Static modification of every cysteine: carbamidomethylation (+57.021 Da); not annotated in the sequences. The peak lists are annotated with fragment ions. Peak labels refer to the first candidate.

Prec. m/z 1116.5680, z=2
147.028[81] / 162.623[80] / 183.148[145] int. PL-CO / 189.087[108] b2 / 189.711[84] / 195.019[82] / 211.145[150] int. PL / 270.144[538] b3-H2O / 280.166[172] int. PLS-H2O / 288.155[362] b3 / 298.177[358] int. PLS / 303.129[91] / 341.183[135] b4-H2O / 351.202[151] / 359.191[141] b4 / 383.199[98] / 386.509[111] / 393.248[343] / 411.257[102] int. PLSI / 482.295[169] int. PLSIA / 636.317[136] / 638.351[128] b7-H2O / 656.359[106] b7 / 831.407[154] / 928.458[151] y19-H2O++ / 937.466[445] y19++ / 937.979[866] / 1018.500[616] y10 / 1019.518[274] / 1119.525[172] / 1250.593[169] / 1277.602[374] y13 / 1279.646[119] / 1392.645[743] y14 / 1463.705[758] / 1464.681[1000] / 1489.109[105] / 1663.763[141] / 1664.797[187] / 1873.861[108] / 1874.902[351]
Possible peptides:
1. TSVAPLSIAN[Deamidated]GTTPASTSEDAIK 90%
Formula: C94H158N24O38
Calculated mass: 2231.1169 Da
Matched intensity: 47%
Cleavages seen: 7 of 22
Source protein: Homeobox protein cut-like 2 (CUX2, O14529)
Residues: 672-694
Species: Homo sapiens
Residues the ladder does not order: T1-S2, P5-S7, I8-A9, G11-T13, P14-K23

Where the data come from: The sample was sourced from Homo sapiens. Sample conditions: method: Q Exactive, LC-MS/MS. Peptides were produced with trypsin as the protease. Note that fragmentation was by HCD.